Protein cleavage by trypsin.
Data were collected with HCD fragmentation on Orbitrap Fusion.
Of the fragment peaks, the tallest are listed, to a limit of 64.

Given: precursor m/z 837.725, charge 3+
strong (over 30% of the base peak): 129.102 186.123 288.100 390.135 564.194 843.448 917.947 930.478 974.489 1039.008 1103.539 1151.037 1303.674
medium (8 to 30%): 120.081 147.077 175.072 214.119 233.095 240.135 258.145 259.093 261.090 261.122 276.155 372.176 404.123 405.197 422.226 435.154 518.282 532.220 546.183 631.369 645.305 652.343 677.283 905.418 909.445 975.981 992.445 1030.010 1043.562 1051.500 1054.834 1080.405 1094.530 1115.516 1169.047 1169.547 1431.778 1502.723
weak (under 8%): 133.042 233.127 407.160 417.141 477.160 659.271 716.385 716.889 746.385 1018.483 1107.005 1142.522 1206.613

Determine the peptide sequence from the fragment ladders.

Precursor: m/z 837.725; charge: 3+; neutral mass: 2510.153 Da.

y-ion ladder, read starting at the C-terminus, from H2O plus a proton (19.018):
y2 276.155: +257.137 = a mass that would fit E + K, or R + T
y3 405.197: +129.042 = E
y4 518.282: +113.085 = L/I
y5 631.369: +113.087 = L/I
y6 746.385: +115.016 = D
y7 843.448: +97.063 = P
y8 930.478: +87.030 = S
y9 1043.562: +113.084 = L/I
y10 1206.613: +163.051 = Y
y11 1303.674: +97.061 = P
y12 1431.778: +128.104 = K
From: last y ion; to: whole peptide (MH+); difference: 1079.38 = a gap, left open

b ladder, starting at 1.007 for a proton, read from the N-terminus:
b2 175.072: +174.065 = tentatively S + S
b4 435.154: +260.082 = a mass that would fit E + M
b5 564.194: +129.040 = E
b6 677.283: +113.089 = L/I
b? 1080.405: +403.122 = a gap, left open

Together the steps give [174.065][260.082]EL[403.122]KPYLSPDLLE[257.137], with each open stretch written as its mass. Each L may be isoleucine.

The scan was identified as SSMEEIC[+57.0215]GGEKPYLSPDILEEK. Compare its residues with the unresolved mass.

SS accounts for the 174.065 gap (calc. 174.064).
ME accounts for the 260.082 gap (calc. 260.083).
C[+57.0215]GGE accounts for the 403.122 gap (calc. 403.116).
EK accounts for the 257.137 gap (calc. 257.138).
Whole peptide: calculated 2510.156 Da, measured 2510.153.

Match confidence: 0.99
Fragment ions:
276.155 y(2)
405.197 y(3)
518.282 y(4)
631.369 y(5)
746.385 y(6)
843.448 y(7)
422.226 y(7)²⁺
930.478 y(8)
1043.562 y(9)
1206.613 y(10)
1303.674 y(11)
652.343 y(11)²⁺
1431.778 y(12)
716.385 y(12)²⁺
917.947 y(16)²⁺
974.489 y(17)²⁺
1039.008 y(18)²⁺
1103.539 y(19)²⁺
1169.047 y(20)²⁺
175.072 b(2)
435.154 b(4)
564.194 b(5)
677.283 b(6)
1080.405 b(10)
129.102 y(1)-H2O
258.145 y(2)-H2O
909.445 y(16)-NH3²⁺
1030.010 y(18)-H2O²⁺
1094.530 y(19)-H2O²⁺
288.100 b(3)-H2O
417.141 b(4)-H2O
546.183 b(5)-H2O
659.271 b(6)-H2O
147.077 a(2)
407.160 a(4)
233.095 ME-CO internal
233.127 PY-CO internal
259.093 EE internal
261.090 ME internal
261.122 PY internal
372.176 EEI internal
390.135 MEE internal
404.123 C[+57.0215]GGE internal
133.042 Imm-C(cam)
716.889 y(12)²⁺ M+1
1169.547 y(20)²⁺ M+1